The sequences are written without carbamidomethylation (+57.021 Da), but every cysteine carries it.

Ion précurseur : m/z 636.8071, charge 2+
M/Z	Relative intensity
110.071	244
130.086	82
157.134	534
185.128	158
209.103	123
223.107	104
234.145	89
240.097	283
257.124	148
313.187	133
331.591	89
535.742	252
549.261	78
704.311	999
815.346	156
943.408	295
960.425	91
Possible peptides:
* ALQQQPEDESK - highly likely
Modifications: none; Molecular formula: C52H85N15O22; Mass error: +0.2 ppm; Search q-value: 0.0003; Protein match: Signal recognition particle subunit SRP68 (SRP68, Q00004); Protein positions: 402-412; Organism: Canis lupus; Precursor neutral mass: 1271.600 Da
Ions assigned: 704.311 y(6), 157.134 a(2), 943.408 y(8)-NH3, 535.742 y(9)-H2O^2, 185.128 b(2), 815.346 y(7)-NH3, 257.124 QQ internal, 313.187 b(3), 960.425 y(8), 234.145 y(2), 130.086 y(1)-NH3

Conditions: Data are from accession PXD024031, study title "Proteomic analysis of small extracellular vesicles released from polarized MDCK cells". The biological material was derived from Canis lupus familiaris. The sample: strain: MDCK; material: small extracellular vesicles (100,000 g pellet) from conditioned medium; medium: culture medium without fetal bovine serum. Proteins were digested with trypsin. Spectrometer: Q Exactive.